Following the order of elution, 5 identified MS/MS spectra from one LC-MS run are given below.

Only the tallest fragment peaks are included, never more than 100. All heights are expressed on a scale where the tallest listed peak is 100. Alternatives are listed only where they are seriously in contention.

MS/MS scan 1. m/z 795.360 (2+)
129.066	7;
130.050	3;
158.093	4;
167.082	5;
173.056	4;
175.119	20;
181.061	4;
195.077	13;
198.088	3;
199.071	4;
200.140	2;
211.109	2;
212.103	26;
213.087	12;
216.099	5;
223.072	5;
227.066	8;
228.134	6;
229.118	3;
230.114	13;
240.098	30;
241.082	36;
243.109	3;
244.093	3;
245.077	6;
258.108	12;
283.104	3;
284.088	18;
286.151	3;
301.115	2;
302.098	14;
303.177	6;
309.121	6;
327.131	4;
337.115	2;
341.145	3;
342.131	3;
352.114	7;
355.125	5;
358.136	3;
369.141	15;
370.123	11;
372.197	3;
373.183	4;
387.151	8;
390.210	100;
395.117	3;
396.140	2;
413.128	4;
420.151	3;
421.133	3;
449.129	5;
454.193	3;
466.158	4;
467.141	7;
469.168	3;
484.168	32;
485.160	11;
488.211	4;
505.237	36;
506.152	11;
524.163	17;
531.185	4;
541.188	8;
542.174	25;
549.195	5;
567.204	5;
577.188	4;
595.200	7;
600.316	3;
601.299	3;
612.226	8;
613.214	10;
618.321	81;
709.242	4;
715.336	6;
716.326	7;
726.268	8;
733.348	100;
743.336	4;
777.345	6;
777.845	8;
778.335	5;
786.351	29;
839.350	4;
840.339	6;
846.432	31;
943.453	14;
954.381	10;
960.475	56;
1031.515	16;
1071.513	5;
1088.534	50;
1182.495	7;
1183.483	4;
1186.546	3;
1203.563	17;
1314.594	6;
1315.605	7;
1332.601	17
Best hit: QEEDGANIDLDSQR [probable]
Bonds covered: 12 of 13; From protein: 26S proteasome regulatory subunit 6A (PSMC3, P17980); Position in protein: 104-117; Order taken from the database: Q1-E2
Peaks accounted for: 129.066 is int. GA, 158.093 is y1-NH3, 173.056 is int. DG, 175.119 is y1, 198.088 is int. SQ-H2O, 200.140 is int. NI-CO, 216.099 is int. SQ, 227.066 is int. ED-H2O, 228.134 is int. NI, 229.118 is int. ID, 230.114 is a2, 240.098 is b2-H2O, 241.082 is b2-NH3, 243.109 is int. GAN, 244.093 is int. DGA, 245.077 is int. ED, 258.108 is b2, 284.088 is int. EDG-H2O, 286.151 is y2-NH3, 302.098 is int. EDG, 303.177 is y2, 358.136 is int. DGAN, 369.141 is b3-H2O, 370.123 is b3-NH3, 372.197 is y3-H2O, 373.183 is y3-NH3, 387.151 is b3, 390.210 is y3, 484.168 is b4-H2O, 488.211 is y4-NH3, 505.237 is y4, 541.188 is b5-H2O, 542.174 is b5-NH3, 600.316 is y5-H2O, 601.299 is y5-NH3, 612.226 is b6-H2O, 613.214 is b6-NH3, 618.321 is y5, 715.336 is y6-H2O, 716.326 is y6-NH3, 726.268 is b7-H2O, 733.348 is y6, 786.351 is precursor-H2O++, 839.350 is b8-H2O, 840.339 is b8-NH3, 846.432 is y7, 943.453 is y8-NH3, 954.381 is b9-H2O, 960.475 is y8, 1031.515 is y9, 1071.513 is y10-NH3, 1088.534 is y10, 1182.495 is b11-H2O, 1183.483 is b11-NH3, 1203.563 is y11, 1314.594 is y12-H2O, 1315.605 is y12-H2O isotope, 1332.601 is y12

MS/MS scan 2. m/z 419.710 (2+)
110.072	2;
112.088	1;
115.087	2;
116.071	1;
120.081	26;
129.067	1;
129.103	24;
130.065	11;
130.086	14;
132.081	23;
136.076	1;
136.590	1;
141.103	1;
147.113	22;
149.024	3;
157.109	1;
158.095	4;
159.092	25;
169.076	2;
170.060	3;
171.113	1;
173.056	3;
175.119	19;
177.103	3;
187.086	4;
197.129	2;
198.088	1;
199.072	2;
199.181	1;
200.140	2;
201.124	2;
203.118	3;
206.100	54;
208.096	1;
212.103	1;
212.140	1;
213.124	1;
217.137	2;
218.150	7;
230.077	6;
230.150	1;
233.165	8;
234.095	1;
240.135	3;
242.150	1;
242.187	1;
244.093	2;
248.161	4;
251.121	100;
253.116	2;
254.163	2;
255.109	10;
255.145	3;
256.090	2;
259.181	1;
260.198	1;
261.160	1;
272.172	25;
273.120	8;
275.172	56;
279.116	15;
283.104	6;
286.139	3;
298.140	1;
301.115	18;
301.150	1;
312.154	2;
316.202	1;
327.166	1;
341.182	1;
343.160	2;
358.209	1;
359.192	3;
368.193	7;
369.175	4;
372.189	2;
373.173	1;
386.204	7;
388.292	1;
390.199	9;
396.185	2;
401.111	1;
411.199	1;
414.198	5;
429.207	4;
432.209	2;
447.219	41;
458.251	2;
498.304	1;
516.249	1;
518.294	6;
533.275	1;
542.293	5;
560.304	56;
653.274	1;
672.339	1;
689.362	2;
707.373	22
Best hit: MFIGDGAK [confident]
Bonds covered: 7 of 7; From protein: 26S proteasome regulatory subunit 6A (PSMC3, P17980); Position in protein: 259-266; Order taken from the database: none
Peaks accounted for: 120.081 is imm F, 129.067 is int. GA, 129.103 is y1-H2O, 130.086 is y1-NH3, 147.113 is y1, 171.113 is int. IG, 173.056 is int. GD, 200.140 is y2-H2O, 201.124 is y2-NH3, 218.150 is y2, 230.077 is int. GDG, 233.165 is int. FI-CO, 244.093 is int. DGA, 251.121 is a2, 261.160 is int. FI, 275.172 is y3, 279.116 is b2, 286.139 is int. IGD, 301.115 is int. GDGA, 343.160 is int. IGDG, 372.189 is y4-H2O, 373.173 is y4-NH3, 390.199 is y4, 411.199 is precursor-NH3++, 429.207 is y5-H2O, 447.219 is y5, 542.293 is y6-H2O, 560.304 is y6, 689.362 is y7-H2O, 707.373 is y7

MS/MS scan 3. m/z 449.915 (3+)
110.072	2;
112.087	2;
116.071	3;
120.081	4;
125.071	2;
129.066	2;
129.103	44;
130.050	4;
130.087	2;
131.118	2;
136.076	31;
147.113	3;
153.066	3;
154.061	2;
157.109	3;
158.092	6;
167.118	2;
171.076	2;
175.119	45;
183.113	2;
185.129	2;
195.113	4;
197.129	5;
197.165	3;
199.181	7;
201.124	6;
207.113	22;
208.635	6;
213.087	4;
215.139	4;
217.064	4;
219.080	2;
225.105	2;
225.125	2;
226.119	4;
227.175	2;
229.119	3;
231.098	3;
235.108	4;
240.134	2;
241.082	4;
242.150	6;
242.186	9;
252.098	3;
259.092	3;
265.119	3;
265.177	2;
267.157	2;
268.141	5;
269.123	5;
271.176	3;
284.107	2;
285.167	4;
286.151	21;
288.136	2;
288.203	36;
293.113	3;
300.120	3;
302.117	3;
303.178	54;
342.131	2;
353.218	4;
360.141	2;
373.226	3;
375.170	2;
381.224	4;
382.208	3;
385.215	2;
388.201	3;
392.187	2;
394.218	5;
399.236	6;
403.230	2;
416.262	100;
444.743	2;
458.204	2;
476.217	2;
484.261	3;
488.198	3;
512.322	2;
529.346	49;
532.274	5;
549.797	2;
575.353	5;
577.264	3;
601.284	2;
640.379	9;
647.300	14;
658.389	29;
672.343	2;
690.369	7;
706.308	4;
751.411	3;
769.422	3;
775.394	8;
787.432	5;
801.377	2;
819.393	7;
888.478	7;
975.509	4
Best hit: LKMSTEEIIQR [confident]
Bonds covered: 9 of 10; From protein: 26S proteasome regulatory subunit 6A (PSMC3, P17980); Position in protein: 34-44; Order taken from the database: L1-K2
Peaks accounted for: 112.087 is imm R-NH3, 157.109 is y1-H2O, 158.092 is y1-NH3, 175.119 is y1, 199.181 is int. II-CO, 208.635 is y3++, 213.087 is int. TE-H2O, 219.080 is int. MS, 227.175 is int. II, 231.098 is int. TE, 241.082 is int. EE-H2O, 242.150 is int. IQ, 242.186 is b2, 259.092 is int. EE, 265.177 is y4++, 285.167 is y2-H2O, 286.151 is y2-NH3, 303.178 is y2, 342.131 is int. TEE-H2O, 360.141 is int. TEE, 373.226 is b3, 385.215 is y6-H2O++, 394.218 is y6++, 399.236 is y3-NH3, 416.262 is y3, 444.743 is y7++, 512.322 is y4-NH3, 529.346 is y4, 640.379 is y5-H2O, 658.389 is y5, 672.343 is b6-H2O, 769.422 is y6-H2O, 787.432 is y6, 801.377 is b7-H2O, 819.393 is b7, 888.478 is y7, 975.509 is y8

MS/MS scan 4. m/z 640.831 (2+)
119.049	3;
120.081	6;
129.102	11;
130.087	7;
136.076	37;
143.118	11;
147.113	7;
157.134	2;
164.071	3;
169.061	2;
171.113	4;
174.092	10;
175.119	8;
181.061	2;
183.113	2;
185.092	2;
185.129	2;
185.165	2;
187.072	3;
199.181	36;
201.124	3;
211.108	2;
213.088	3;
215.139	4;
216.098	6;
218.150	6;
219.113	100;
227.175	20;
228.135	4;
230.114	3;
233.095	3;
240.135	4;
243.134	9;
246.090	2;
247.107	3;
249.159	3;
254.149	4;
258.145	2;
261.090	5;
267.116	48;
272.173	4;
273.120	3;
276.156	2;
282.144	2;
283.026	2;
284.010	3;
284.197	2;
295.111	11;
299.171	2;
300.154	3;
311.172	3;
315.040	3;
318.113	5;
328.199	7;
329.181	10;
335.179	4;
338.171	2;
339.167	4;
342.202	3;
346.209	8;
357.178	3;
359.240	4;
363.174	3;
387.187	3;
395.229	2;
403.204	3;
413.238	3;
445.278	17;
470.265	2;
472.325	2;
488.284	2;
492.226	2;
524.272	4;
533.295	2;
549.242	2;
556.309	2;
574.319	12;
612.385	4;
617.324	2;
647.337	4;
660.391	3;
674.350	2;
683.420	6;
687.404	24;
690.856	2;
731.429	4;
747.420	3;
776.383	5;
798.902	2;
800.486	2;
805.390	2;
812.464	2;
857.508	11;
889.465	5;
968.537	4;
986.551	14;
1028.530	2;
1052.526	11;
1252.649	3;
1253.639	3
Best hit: YMEGILEVQAK [confident]
Bonds covered: 9 of 10; From protein: 26S proteasome regulatory subunit 6A (PSMC3, P17980); Position in protein: 420-430; Order taken from the database: Y1-M2
Peaks accounted for: 129.102 is y1-H2O, 130.087 is y1-NH3, 136.076 is imm Y, 147.113 is y1, 201.124 is y2-NH3, 218.150 is y2, 267.116 is a2, 282.144 is int. EGI-H2O, 284.197 is int. GIL, 295.111 is b2, 299.171 is int. VQA, 300.154 is int. EGI, 318.113 is int. MEG, 328.199 is y3-H2O, 329.181 is y3-NH3, 339.167 is int. EVQ-H2O, 342.202 is int. LEV, 346.209 is y3, 357.178 is int. EVQ, 413.238 is int. EGIL, 445.278 is y4, 470.265 is int. LEVQ, 556.309 is y5-H2O, 574.319 is y5, 687.404 is y6, 800.486 is y7, 857.508 is y8, 968.537 is y9-H2O, 986.551 is y9

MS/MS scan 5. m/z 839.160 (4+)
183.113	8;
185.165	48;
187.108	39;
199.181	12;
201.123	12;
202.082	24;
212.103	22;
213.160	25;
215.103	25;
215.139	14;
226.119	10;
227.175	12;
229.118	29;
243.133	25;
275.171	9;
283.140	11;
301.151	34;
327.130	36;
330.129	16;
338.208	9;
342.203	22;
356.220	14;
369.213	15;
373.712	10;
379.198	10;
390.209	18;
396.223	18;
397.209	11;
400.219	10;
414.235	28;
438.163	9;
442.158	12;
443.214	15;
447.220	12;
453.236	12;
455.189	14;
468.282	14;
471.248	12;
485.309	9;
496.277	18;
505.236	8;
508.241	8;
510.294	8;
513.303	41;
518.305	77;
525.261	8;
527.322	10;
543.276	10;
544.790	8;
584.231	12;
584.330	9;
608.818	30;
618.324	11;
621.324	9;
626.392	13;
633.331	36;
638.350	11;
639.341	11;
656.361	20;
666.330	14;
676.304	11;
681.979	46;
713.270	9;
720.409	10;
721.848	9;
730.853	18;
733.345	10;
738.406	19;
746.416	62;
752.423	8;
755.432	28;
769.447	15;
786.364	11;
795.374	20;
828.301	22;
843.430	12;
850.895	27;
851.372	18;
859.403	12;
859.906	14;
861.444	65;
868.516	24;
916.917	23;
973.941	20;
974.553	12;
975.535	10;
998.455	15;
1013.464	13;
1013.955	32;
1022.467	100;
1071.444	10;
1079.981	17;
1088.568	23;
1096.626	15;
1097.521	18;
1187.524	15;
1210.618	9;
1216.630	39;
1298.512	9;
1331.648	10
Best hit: LVSNVIELLDVDPNDQEEDGANIDLDSQRK [probable]
Bonds covered: 21 of 29; From protein: 26S proteasome regulatory subunit 6A (PSMC3, P17980); Position in protein: 89-118; Order taken from the database: L1-V2, S3-N4, L9-D10, G20-A21, N22-I23, S27-K30
Peaks accounted for: 185.165 is a2, 187.108 is int. VS, 199.181 is int. LL-CO, 201.123 is int. LD-CO, 202.082 is int. SN, 212.103 is int. PN, 213.160 is b2, 215.103 is int. DV, 215.139 is int. IE-CO, 227.175 is int. LL, 229.118 is int. LD, 243.133 is int. IE, 283.140 is int. VSN-H2O, 301.151 is int. VSN, 327.130 is int. DPN, 330.129 is int. DVD, 338.208 is int. IEL-H2O, 342.203 is int. VIE, 356.220 is int. IEL, 373.712 is y6++, 396.223 is b4-H2O, 397.209 is b4-NH3, 400.219 is int. VSNV, 414.235 is b4, 442.158 is int. DPND, 443.214 is int. LDVD, 455.189 is int. PNDQ, 471.248 is int. ELLD, 485.309 is a5, 496.277 is b5-NH3, 513.303 is b5, 518.305 is y4, 544.790 is y9++, 584.231 is int. PNDQE, 608.818 is y11++, 626.392 is b6, 633.331 is y5, 666.330 is y12++, 681.979 is y18+++, 713.270 is int. PNDQEE, 721.848 is y13-H2O++, 730.853 is y13++, 738.406 is b7-NH3, 746.416 is y6, 755.432 is b7, 786.364 is y14-H2O++, 795.374 is y14++, 843.430 is y7-H2O, 850.895 is y15-NH3++, 859.403 is y15++, 859.906 is y15++ isotope, 861.444 is y7, 868.516 is b8, 916.917 is y16++, 973.941 is y17++, 1013.464 is y18-H2O++, 1013.955 is y18-NH3++, 1022.467 is y18++, 1079.981 is y19++, 1088.568 is y9, 1096.626 is b10, 1216.630 is y11, 1331.648 is y12

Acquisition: Origin (species): Homo sapiens. Frag. method: HCD.